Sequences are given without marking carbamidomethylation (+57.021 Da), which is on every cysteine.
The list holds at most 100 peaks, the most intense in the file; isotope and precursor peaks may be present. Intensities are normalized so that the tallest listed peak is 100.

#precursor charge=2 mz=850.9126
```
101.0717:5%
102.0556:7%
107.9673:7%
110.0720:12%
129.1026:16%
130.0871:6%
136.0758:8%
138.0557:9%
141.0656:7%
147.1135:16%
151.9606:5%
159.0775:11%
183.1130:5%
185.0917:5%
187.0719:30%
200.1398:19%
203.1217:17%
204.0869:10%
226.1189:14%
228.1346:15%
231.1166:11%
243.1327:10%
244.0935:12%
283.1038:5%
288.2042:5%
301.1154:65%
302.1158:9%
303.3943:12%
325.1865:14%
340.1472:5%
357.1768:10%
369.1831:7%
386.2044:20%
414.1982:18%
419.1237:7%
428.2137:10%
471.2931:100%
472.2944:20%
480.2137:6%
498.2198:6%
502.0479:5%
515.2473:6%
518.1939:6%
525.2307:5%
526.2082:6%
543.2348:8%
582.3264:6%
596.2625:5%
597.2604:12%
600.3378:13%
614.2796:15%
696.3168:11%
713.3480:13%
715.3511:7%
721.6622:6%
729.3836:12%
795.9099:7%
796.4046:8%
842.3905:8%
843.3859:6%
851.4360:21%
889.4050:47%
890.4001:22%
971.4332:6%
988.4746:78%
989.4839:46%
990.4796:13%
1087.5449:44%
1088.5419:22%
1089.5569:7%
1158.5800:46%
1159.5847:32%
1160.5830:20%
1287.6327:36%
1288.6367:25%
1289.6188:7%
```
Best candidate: GENLEAVVCEEPQVK
Probability: 0.99
Chemical formula: C71H117N19O27S
Calculated mass: 1699.8087 Da
Mass error: +1.1 ppm
Matched intensity: 81%
Protein's organism: Homo sapiens
Precursor neutral mass: 1699.811 Da
Interpreted peaks:
m/z 147.1135: y1
m/z 471.2931: y4
m/z 600.3378: y5
m/z 729.3836: y6
m/z 889.4050: y7
m/z 988.4746: y8
m/z 1087.5449: y9
m/z 1158.5800: y10
m/z 1287.6327: y11
m/z 187.0719: b2
m/z 301.1154: b3
m/z 414.1982: b4
m/z 543.2348: b5
m/z 614.2796: b6
m/z 713.3480: b7
m/z 129.1026: y1-H2O
m/z 130.0871: y1-NH3
m/z 582.3264: y5-H2O
m/z 283.1038: b3-H2O
m/z 525.2307: b5-H2O
m/z 526.2082: b5-NH3
m/z 596.2625: b6-H2O
m/z 597.2604: b6-NH3
m/z 696.3168: b7-NH3
m/z 159.0775: a2
m/z 386.2044: a4
m/z 515.2473: a5
m/z 842.3905: parent-NH3++
m/z 200.1398: internal NL-CO
m/z 226.1189: internal PQ
m/z 228.1346: internal NL
m/z 243.1327: internal LE
m/z 244.0935: internal EN
m/z 325.1865: internal PQV
m/z 357.1768: internal ENL
m/z 419.1237: internal CEE
m/z 428.2137: internal NLEA
m/z 518.1939: internal VCEE
m/z 101.0717: immonium Q
m/z 102.0556: immonium E
m/z 302.1158: b3 13C
m/z 472.2944: y4 13C
m/z 989.4839: y8 13C
m/z 990.4796: y8 13C2
m/z 1088.5419: y9 13C
m/z 1159.5847: y10 13C
m/z 1160.5830: y10 13C2
m/z 1288.6367: y11 13C

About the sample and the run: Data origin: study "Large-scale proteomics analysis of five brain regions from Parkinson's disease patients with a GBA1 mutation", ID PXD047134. Material from Homo sapiens was analysed. Sample details: material: brain tissue; clinical group: idiopathic Parkinson's disease. Digestion was done with trypsin. The measurements used Q Exactive HF as the mass spectrometer and HCD for fragmentation.